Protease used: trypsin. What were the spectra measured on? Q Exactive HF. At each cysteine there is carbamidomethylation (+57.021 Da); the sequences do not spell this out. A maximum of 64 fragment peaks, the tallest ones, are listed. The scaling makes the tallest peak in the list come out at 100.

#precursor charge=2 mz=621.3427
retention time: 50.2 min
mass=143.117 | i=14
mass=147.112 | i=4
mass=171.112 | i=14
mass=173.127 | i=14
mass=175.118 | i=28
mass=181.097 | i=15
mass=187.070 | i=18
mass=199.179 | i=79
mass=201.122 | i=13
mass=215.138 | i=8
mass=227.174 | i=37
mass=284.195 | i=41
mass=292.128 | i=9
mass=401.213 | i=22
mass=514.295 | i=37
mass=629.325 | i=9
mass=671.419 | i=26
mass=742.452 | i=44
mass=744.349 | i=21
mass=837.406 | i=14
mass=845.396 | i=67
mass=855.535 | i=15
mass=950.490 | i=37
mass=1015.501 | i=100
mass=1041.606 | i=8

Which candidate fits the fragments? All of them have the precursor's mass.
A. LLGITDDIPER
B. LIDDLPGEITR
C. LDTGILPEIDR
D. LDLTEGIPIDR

Option A: LLGITDDIPER.

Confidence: secure
Fragment ions: 1015.501 -> y9, 199.179 -> a2, 845.396 -> y7, 284.195 -> b3, 227.174 -> b2, 514.295 -> y4, 175.118 -> y1, 401.213 -> y3, 744.349 -> y6, 171.112 -> internal LG, 143.117 -> internal LG-CO, 629.325 -> y5, 215.138 -> internal IT